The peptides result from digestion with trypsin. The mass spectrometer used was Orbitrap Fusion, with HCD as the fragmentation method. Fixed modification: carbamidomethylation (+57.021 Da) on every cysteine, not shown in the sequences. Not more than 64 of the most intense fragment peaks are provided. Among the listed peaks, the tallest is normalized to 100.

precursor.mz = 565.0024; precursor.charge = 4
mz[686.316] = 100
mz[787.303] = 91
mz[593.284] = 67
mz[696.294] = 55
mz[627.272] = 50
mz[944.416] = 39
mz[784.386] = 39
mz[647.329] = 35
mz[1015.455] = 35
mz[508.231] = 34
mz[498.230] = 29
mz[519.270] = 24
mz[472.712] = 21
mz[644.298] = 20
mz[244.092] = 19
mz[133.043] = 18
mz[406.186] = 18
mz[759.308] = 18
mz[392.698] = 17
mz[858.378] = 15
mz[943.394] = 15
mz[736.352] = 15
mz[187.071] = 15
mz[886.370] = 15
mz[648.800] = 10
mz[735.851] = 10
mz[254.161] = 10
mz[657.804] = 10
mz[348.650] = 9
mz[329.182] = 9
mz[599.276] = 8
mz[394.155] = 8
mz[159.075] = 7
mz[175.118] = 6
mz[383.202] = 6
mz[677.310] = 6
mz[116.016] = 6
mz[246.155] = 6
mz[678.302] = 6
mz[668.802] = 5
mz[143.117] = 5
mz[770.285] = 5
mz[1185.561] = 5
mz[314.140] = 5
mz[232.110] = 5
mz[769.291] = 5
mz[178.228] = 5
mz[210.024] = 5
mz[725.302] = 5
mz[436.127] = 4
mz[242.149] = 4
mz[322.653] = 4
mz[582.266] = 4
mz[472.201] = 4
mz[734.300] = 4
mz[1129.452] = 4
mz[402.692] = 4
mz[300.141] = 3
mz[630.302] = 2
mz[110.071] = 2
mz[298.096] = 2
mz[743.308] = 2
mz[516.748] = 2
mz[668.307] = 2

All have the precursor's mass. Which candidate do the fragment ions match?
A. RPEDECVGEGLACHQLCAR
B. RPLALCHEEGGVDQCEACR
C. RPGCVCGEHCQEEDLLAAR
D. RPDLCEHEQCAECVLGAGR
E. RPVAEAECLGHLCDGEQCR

Option: A; peptide: RPEDECVGEGLACHQLCAR. Match counts for b and y ions: 27 for A, 3 for B, 3 for C, 2 for D and 3 for E.

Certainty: very strong
Ions assigned:
686.316: y12^2
787.303: b6
593.284: y10^2
627.272: b5
944.416: y7
784.386: y6
647.329: y5
1015.455: y8
508.231: y8^2
498.230: b4
519.270: y4
472.712: y7^2
244.092: int(GEG)
133.043: imm. C(cam)
406.186: y3
759.308: a6
392.698: y6^2
858.378: a7
943.394: b8
736.352: y13^2+i
187.071: int(GE)
886.370: b7
648.800: y11-H2O^2
735.851: y13^2
254.161: b2
657.804: y11^2
599.276: a5
394.155: b6^2
159.075: int(GE-CO)
175.118: y1
383.202: b3
677.310: y12-H2O^2
246.155: y2
1185.561: y10
314.140: b5^2
769.291: b6-H2O
242.149: int(QL)
472.201: b8^2
1129.452: b10
630.302: y5-NH3
110.071: imm. H
298.096: int(CH)